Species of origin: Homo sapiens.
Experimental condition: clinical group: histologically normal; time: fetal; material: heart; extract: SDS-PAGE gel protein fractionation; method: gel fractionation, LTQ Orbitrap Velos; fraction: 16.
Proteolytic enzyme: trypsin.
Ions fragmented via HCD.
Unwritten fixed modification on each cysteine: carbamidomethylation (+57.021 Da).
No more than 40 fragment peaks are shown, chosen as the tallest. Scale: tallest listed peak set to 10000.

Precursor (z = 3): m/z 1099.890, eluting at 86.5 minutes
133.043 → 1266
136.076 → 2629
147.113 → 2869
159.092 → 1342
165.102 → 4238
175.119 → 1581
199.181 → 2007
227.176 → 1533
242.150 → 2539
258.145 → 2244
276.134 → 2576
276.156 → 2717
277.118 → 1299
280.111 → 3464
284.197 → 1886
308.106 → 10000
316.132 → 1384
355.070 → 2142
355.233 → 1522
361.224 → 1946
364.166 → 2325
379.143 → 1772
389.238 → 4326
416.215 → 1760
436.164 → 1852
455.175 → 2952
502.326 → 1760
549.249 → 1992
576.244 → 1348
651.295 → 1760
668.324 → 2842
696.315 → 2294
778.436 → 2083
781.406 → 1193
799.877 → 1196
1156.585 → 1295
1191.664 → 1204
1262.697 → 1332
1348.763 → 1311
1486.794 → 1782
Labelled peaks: y1 = 147.113, y2 = 276.156, y3 = 389.238, y4 = 502.326, y6 = 778.436, y10 = 1191.664, y11 = 1262.697, y13 = 1486.794, b2 = 308.106, b3 = 455.175, b6 = 696.315, y2-H2O = 258.145, a2 = 280.111, a6 = 668.324, LL-CO internal = 199.181, LL internal = 227.176, AGL internal = 242.150, FAG internal = 276.134, FE internal = 277.118, GLL internal = 284.197, AGLL internal = 355.233, CFA internal = 379.143, CFAG internal = 436.164, imm(C(cam)) = 133.043
Putative IDs:
- FCFAGLLIGQTEVDIM[Oxidation]SHATQAIFEILEK, fairly high
Intensity explained: 67%
Bonds covered: 11 of 28
From protein: Bifunctional phosphoribosylaminoimidazole carboxylase/phosphoribosylaminoimidazole succinocarboxamide synthetase (PAICS, P22234)
Neutral mass: 3296.648 Da